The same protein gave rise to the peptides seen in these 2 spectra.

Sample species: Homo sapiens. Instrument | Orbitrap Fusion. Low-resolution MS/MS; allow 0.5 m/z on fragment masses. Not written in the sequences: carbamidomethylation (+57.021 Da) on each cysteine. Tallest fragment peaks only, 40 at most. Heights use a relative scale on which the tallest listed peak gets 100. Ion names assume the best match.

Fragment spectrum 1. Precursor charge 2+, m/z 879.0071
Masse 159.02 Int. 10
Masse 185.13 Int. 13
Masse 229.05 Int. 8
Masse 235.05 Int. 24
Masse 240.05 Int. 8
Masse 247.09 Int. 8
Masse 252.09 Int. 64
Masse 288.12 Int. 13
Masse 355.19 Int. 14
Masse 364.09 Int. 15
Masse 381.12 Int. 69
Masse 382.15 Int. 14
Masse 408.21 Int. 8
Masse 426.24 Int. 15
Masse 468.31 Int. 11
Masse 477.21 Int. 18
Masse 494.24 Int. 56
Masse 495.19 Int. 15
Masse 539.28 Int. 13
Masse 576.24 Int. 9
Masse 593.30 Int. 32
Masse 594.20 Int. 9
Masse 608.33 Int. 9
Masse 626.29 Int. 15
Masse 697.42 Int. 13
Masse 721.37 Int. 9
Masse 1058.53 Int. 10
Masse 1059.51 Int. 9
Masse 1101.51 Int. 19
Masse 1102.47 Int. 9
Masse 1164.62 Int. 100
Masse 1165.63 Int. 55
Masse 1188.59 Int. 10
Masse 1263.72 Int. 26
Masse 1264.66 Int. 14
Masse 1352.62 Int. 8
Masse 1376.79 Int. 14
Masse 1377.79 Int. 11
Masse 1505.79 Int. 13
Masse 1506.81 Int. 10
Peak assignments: 235.05: b2-NH3+; 252.09: b2+; 355.19: y3+; 364.09: b3-NH3+; 381.12: b3+; 382.15: b3+ isotope; 408.21: y4-H2O+; 426.24: y4+; 477.21: b4-NH3+; 494.24: b4+; 495.19: b4+ isotope; 539.28: y5+; 576.24: b5-NH3+; 593.30: b5+; 594.20: b5+ isotope; 608.33: y6-H2O+; 626.29: y6+; 697.42: y7+; 1164.62: y12+; 1165.63: y12+ isotope; 1263.72: y13+; 1264.66: y13+ isotope; 1376.79: y14+; 1377.79: y14+ isotope; 1505.79: y15+; 1506.81: y15+ isotope
Interpretation: NHEIVPGSLIASIASLK(+8) [high, 99%]

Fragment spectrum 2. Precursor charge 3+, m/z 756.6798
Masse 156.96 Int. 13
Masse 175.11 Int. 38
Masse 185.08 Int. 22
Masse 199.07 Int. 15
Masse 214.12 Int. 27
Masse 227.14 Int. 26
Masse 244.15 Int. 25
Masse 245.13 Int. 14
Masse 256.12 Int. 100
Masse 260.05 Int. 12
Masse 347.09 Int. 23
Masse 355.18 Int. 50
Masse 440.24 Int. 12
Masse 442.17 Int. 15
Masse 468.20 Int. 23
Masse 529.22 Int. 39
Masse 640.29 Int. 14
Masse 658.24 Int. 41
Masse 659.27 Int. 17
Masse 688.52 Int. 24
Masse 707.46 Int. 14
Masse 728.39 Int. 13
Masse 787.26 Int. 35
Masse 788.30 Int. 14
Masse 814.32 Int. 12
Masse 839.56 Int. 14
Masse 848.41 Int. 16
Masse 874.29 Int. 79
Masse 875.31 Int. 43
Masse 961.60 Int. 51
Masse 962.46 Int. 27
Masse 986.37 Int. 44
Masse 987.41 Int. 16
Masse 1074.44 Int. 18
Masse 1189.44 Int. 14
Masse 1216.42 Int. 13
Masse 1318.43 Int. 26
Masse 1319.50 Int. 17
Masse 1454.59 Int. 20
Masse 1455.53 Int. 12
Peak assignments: 156.96: b2-H2O+; 175.11: b2+; 185.08: y1+; 214.12: b3-H2O+; 256.12: y2+; 347.09: b4+; 442.17: y4+; 529.22: y5+; 640.29: y6-H2O+; 658.24: y6+; 659.27: y6+ isotope; 787.26: y7+; 788.30: y7+ isotope; 814.32: b8+; 839.56: y15-H2O++; 848.41: y15++; 874.29: y8+; 875.31: y8+ isotope; 961.60: y17++; 987.41: y9+; 1074.44: y10+; 1189.44: y11+; 1318.43: y12+; 1319.50: y12+ isotope; 1454.59: y13+; 1455.53: y13+ isotope
Interpretation: SSGDPEQIK(+8)EDSLSEESADAR(+10) [high, 99%]

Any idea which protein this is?
Serine/threonine-protein kinase RIO2 (RIOK2, Q9BVS4).

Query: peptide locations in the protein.
NHEIVPGSLIASIASLK (29-45), SSGDPEQIKEDSLSEESADAR (369-389).

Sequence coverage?
In residues: 38 of 552, or 7%.